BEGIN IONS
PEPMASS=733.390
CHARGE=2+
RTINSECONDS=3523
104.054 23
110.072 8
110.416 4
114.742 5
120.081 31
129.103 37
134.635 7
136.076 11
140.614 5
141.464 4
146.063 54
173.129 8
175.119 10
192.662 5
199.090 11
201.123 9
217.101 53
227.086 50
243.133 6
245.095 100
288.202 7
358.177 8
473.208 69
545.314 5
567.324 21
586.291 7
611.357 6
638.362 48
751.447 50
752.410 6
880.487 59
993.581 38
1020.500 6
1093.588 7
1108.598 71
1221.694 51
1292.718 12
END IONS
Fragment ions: {"104.054": "immonium M", "129.103": "y1-H2O", "136.076": "immonium Y", "146.063": "a1", "217.101": "a2", "227.086": "b2-H2O", "243.133": "int(IE)", "245.095": "b2", "358.177": "b3", "473.208": "b4", "567.324": "y4", "586.291": "b5", "638.362": "y5", "751.447": "y6", "880.487": "y7", "993.581": "y8", "1108.598": "y9", "1221.694": "y10", "1292.718": "y11"}
Possible peptides:
  (ac)-MALDIEIATYRK | likely
Observed mass: 1464.765 Da

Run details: The sample analysed here came from Homo sapiens. Sample details: run type: fraction series; material: kidney cortex biopsy, pooled; fraction: gel slice 13. Proteolysis: trypsin. Instrument: Q Exactive HF.